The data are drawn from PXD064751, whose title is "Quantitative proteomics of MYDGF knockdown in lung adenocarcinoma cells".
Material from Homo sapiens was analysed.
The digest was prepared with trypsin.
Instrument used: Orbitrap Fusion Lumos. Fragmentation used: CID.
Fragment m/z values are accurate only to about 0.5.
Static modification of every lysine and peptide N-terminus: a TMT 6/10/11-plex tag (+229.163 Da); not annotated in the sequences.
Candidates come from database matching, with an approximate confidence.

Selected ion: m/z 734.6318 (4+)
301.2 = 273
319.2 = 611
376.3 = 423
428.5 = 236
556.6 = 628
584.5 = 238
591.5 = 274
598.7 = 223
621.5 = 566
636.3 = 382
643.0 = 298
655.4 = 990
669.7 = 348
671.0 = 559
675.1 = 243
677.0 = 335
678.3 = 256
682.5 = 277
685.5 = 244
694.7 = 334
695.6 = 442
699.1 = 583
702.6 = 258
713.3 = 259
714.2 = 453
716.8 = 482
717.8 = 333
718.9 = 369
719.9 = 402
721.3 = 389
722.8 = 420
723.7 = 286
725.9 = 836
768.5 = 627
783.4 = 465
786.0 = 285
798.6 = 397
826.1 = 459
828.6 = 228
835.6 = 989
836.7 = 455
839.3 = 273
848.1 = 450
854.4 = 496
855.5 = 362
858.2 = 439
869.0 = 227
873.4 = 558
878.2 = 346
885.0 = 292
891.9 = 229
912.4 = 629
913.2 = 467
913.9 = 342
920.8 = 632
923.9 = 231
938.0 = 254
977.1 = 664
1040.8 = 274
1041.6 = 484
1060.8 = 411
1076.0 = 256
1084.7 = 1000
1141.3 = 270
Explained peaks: 319.2 y3 +GSR | 636.3 y6 +GFL | 783.4 y7 +M(ox) | 854.4 y8 +A | 584.5 y11²⁺ +AEL | 798.6 y15²⁺ | 848.1 y16²⁺ +V | 912.4 y17²⁺ +E | 977.1 y18²⁺ +E | 1084.7 y20²⁺ +SQ | 1141.3 y21²⁺ +L | 301.2 b1 +A | 655.4 b5 | 768.5 b6 +L | 428.5 b7²⁺ +S | 828.6 b14²⁺ | 885.0 b15²⁺ +L
Top hit: APGTVLSQEEVEGELAELAM(ox)GFLGSR [very high]
Mods: oxidation on M20 | Molecular formula: C124[13C]4H208N31[15N]O44S | Theoretical neutral mass: 2934.4847 Da | Intensity explained: 31% | Species: Homo sapiens | Neutral mass: 2934.498 Da